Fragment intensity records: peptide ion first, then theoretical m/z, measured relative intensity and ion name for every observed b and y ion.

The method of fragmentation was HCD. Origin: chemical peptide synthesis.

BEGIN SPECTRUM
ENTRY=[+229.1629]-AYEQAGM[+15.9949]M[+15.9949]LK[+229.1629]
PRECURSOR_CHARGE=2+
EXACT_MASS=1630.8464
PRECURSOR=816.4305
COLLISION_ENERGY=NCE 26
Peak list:
(301.207 920) = b1
(376.276 910) = y1
(464.271 550) = b2
(489.360 330) = y2
(520.278 40) = y7 2+
(593.313 1000) = b3
(636.395 180) = y3
(666.331 100) = y9 2+
(721.372 730) = b4
(792.409 720) = b5
(840.452 390) = y5
(849.430 260) = b6
(911.489 360) = y6
(996.466 180) = b7
(1039.548 330) = y7
(1143.501 100) = b8
(1168.590 190) = y8
(1256.585 250) = b9
(1331.654 280) = y9
END SPECTRUM

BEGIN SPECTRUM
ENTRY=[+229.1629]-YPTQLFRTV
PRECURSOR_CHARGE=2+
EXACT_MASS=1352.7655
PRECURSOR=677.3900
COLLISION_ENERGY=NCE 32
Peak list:
(219.134 100) = y2
(375.235 40) = y3
(393.234 1000) = b1
(481.277 30) = y8 2+
(490.286 20) = b2
(522.303 40) = y4
(568.327 400) = b7 2+
(591.334 40) = b3
(618.851 100) = b8 2+
(635.388 40) = y5
(719.393 220) = b4
(763.446 30) = y6
(832.477 190) = b5
(864.494 40) = y7
(961.547 870) = y8
(979.545 80) = b6
END SPECTRUM

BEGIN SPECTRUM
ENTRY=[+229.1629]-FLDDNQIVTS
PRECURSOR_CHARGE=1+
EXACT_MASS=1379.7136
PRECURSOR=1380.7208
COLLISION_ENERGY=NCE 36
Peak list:
(377.239 460) = b1
(490.323 240) = b2
(605.350 530) = b3
(720.377 880) = b4
(834.419 520) = b5
(962.478 1000) = b6
(1075.562 270) = b7
(1174.631 80) = b8
(1275.678 10) = b9
END SPECTRUM

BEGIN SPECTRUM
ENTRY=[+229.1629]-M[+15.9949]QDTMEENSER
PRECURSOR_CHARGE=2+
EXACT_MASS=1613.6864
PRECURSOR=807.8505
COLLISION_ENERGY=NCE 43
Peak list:
(175.119 1000) = y1
(304.162 160) = y2
(377.206 50) = b1
(391.194 130) = y3
(505.237 500) = y4
(620.291 90) = b3
(634.279 390) = y5
(721.339 100) = b4
(763.322 120) = y6
(852.379 70) = b5
(894.362 280) = y7
(995.410 610) = y8
(1110.437 100) = y9
(1238.495 90) = y10
END SPECTRUM

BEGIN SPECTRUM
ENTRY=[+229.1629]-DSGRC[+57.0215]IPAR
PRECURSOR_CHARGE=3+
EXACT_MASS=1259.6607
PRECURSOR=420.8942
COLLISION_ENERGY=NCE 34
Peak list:
(172.108 70) = y3 2+
(175.119 810) = y1
(323.180 260) = b4 2+
(343.209 610) = y3
(345.197 390) = b1
(403.195 160) = b5 2+
(432.229 60) = b2
(456.293 110) = y4
(458.743 1000) = y8 2+
(459.737 570) = b6 2+
(489.251 120) = b3
(508.263 120) = b7 2+
(543.782 440) = b8 2+
(616.324 280) = y5
END SPECTRUM

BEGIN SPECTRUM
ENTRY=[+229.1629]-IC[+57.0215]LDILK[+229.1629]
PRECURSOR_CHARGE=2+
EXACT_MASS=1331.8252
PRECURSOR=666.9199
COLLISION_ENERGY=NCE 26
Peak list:
(343.254 580) = b1
(376.276 300) = y1
(489.360 210) = y2
(503.285 70) = b2
(602.444 1000) = y3
(616.369 190) = b3
(717.471 260) = y4
(731.396 950) = b4
(830.555 150) = y5
(844.480 180) = b5
(957.564 290) = b6
(990.586 510) = y6
END SPECTRUM

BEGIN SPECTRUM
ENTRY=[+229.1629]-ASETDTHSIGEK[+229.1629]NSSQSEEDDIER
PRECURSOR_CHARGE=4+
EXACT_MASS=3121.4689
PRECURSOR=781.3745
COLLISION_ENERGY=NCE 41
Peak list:
(175.119 310) = y1
(301.207 110) = b1
(304.162 50) = y2
(388.239 80) = b2
(417.246 340) = y3
(486.235 120) = b7 2+
(517.282 190) = b3
(529.751 130) = b8 2+
(532.273 250) = y4
(572.305 20) = b12 3+
(610.320 10) = b13 3+
(618.330 100) = b4
(647.299 90) = y5
(733.357 1000) = b5
(776.342 80) = y6
(834.404 460) = b6
(883.424 50) = y13 2+
(905.385 50) = y7
(947.945 20) = y14 2+
(971.463 20) = b7
(976.456 170) = y15 2+
(992.417 120) = y8
(1032.998 80) = y16 2+
(1058.495 20) = b8
(1076.514 130) = y17 2+
(1120.475 20) = y9
(1207.507 50) = y10
(1294.539 50) = y11
(1408.582 40) = y12
END SPECTRUM

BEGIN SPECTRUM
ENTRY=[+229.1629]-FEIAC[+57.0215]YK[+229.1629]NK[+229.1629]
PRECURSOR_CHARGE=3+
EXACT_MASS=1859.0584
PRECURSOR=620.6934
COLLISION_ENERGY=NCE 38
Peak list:
(376.276 150) = y1
(377.239 70) = b1
(424.292 20) = y3 2+
(490.319 60) = y2
(505.824 30) = y4 2+
(506.281 140) = b2
(585.839 40) = y5 2+
(619.365 80) = b3
(621.357 1000) = y6 2+
(677.899 70) = y7 2+
(685.881 30) = b7 2+
(690.402 50) = b4
(742.421 70) = y8 2+
(742.902 50) = b8 2+
(847.577 20) = y3
(850.433 30) = b5
(1010.640 20) = y4
(1170.671 10) = y5
(1241.708 20) = y6
END SPECTRUM

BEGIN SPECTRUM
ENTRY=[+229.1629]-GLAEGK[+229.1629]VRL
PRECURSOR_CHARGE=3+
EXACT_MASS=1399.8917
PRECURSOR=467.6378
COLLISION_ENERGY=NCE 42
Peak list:
(132.102 50) = y1
(287.192 380) = b1
(288.203 120) = y2
(387.271 60) = y3
(400.276 740) = b2
(401.279 340) = y5 2+
(465.800 60) = y6 2+
(471.313 760) = b3
(501.319 160) = y7 2+
(507.821 1000) = b6 2+
(557.355 340) = b7 2+
(557.861 280) = y8 2+
(600.355 310) = b4
(657.377 110) = b5
(801.551 60) = y5
(930.593 70) = y6
(1001.630 70) = y7
END SPECTRUM

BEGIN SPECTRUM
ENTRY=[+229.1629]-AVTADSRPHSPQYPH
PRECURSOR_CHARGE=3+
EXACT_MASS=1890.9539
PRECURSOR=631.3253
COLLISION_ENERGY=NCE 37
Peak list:
(156.077 830) = y1
(253.130 940) = y2
(301.207 140) = b1
(400.276 130) = b2
(416.193 70) = y3
(465.764 120) = b7 2+
(501.323 80) = b3
(582.820 120) = b9 2+
(603.294 190) = y10 2+
(626.336 270) = b10 2+
(641.304 50) = y5
(674.862 60) = b11 2+
(687.387 750) = b5
(728.336 20) = y6
(738.891 1000) = b12 2+
(774.419 20) = b6
(820.423 450) = b13 2+
(962.448 30) = y8
END SPECTRUM

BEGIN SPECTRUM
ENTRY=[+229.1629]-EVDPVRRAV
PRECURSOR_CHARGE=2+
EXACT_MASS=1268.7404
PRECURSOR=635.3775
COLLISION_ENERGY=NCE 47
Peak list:
(345.224 190) = y3
(349.227 130) = y6 2+
(359.213 460) = b1
(458.281 170) = b2
(501.326 100) = y4
(541.319 30) = b7 2+
(573.308 1000) = b3
(670.361 80) = b4
(697.447 480) = y6
(769.429 40) = b5
END SPECTRUM

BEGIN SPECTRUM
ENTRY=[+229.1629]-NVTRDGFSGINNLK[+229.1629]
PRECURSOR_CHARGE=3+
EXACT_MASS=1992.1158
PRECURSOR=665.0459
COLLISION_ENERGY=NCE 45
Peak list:
(344.213 500) = b1
(350.719 40) = b4 2+
(376.276 1000) = y1
(408.232 150) = b5 2+
(436.743 20) = b6 2+
(443.282 410) = b2
(444.279 60) = y6 2+
(489.360 310) = y2
(510.277 20) = b7 2+
(544.329 250) = b3
(553.793 40) = b8 2+
(582.304 150) = b9 2+
(603.403 160) = y3
(638.846 70) = b10 2+
(695.867 120) = b11 2+
(700.430 120) = b4
(717.446 200) = y4
(752.889 80) = b12 2+
(815.457 80) = b5
(872.479 30) = b6
(887.551 60) = y6
(1019.547 40) = b7
(1106.579 40) = b8
(1163.601 90) = b9
(1178.673 30) = y9
(1293.700 30) = y10
(1390.728 50) = b11
END SPECTRUM

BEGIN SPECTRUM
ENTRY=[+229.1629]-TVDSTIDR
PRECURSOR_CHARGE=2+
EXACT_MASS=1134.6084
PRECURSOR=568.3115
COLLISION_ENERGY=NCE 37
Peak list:
(175.119 1000) = y1
(290.146 50) = y2
(331.218 150) = b1
(430.286 70) = b2
(545.313 450) = b3
(591.310 630) = y5
(632.345 140) = b4
(706.337 90) = y6
(733.393 390) = b5
(805.405 120) = y7
(846.477 70) = b6
(961.504 480) = b7
END SPECTRUM

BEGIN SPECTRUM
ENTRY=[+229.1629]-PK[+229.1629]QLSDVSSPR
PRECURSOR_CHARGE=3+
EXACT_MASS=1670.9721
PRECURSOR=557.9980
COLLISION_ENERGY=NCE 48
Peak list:
(175.119 530) = y1
(272.172 300) = y2
(327.223 20) = b1
(342.744 210) = b2 2+
(359.204 110) = y3
(406.773 340) = b3 2+
(446.236 140) = y4
(463.315 120) = b4 2+
(506.831 90) = b5 2+
(545.304 770) = y5
(564.345 1000) = b6 2+
(613.879 60) = b7 2+
(660.331 70) = y6
(747.363 110) = y7
(860.447 60) = y8
(988.506 40) = y9
(1127.682 30) = b6
END SPECTRUM